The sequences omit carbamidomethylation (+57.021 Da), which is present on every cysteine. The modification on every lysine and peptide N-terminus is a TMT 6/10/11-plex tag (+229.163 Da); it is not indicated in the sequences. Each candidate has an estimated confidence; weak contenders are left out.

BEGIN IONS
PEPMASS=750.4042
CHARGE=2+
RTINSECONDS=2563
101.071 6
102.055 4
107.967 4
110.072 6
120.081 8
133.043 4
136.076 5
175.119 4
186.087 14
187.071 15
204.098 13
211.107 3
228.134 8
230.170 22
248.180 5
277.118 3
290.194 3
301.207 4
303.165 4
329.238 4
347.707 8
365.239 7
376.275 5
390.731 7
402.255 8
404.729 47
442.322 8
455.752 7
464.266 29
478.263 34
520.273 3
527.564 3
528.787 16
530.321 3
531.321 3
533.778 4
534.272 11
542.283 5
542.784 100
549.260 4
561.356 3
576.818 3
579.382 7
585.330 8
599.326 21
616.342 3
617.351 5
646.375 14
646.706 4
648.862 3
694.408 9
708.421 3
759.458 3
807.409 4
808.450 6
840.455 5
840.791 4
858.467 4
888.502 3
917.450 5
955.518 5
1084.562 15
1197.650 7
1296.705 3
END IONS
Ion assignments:
ion	m/z
y2 +QG	204.098
y3 +V	303.165
b1 +V	329.238
b2 +L	442.322
b3 +H	579.382
b4 +D	694.408
b5 +N	808.450
b5^2	404.729
b6 +F	955.518
b6^2	478.263
b7 +E	1084.562
b7^2	542.784
b8 +I	1197.650
b8^2	599.326
b9 +V	1296.705
b9^2	648.862
y2-H2O	186.087
y2-NH3	187.071
b7-H2O^2	533.778
b7-NH3^2	534.272
int. VQ	228.134
int. FE	277.118
imm. Q	101.071
imm. E	102.055
imm. H	110.072
imm. F	120.081
cleaved tag	230.170
Proposed sequence: VLHDNFEIVQG
Match confidence: 99%
Matched intensity: 65% | From protein: Glyceraldehyde-3-phosphate dehydrogenase (D7RF64) | Position in protein: 160-170 | Observed mass: 1498.794 Da | Termini: one end was not made by the enzyme | Stretches of unproven order: Q10-G11

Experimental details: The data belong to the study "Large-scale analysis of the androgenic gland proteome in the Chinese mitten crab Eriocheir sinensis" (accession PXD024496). The material is from Eriocheir sinensis. Proteome profiling of the androgenic gland of the Chinese mitten crab, part of a genome project that combined multiple omics to study sexual development. Androgenic gland samples from three crabs were analysed with no experimental groups. Recorded for this sample: material: androgenic gland. The protease here was trypsin. Fragmentation was carried out by HCD, with Q Exactive HF as the instrument.